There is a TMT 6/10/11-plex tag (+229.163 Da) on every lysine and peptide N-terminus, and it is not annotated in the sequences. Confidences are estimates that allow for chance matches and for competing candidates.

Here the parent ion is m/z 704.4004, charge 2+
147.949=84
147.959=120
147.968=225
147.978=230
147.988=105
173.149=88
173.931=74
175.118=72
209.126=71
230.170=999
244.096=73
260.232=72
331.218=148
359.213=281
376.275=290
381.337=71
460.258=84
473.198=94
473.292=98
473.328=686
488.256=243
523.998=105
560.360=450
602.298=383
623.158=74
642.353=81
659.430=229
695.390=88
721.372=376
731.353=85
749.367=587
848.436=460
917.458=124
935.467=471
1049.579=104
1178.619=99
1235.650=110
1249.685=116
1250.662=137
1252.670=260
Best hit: EENFVSPK
Estimated probability: 0.99
Precursor error: +3.6 ppm; Explained intensity: 71%; Source protein: Insulin like growth factor 2 mRNA binding protein 3 (IGF2BP3, A0A8C0QDI8); Species: Canis lupus; Order taken from the database: none
Ions assigned: cleaved tag 230.17 | y2 473.33 | b4 749.37 | b6 935.47 | b5 848.44 | y3 560.36 | b3 602.30 | a4 721.37 | y1 376.28 | b1 359.21 | b2 488.26 | y4 659.43 | a1 331.22 | b6-H2O 917.46 | y7 1049.58 | prec-H2O^2+ 695.39 | b4-H2O 731.35 | a2 460.26

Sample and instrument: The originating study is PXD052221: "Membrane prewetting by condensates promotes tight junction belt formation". The specimen is from Canis lupus familiaris. Recorded for this sample: strain: MDCK-II. Peptides were produced with trypsin as the protease. Data acquired on Orbitrap Fusion Lumos.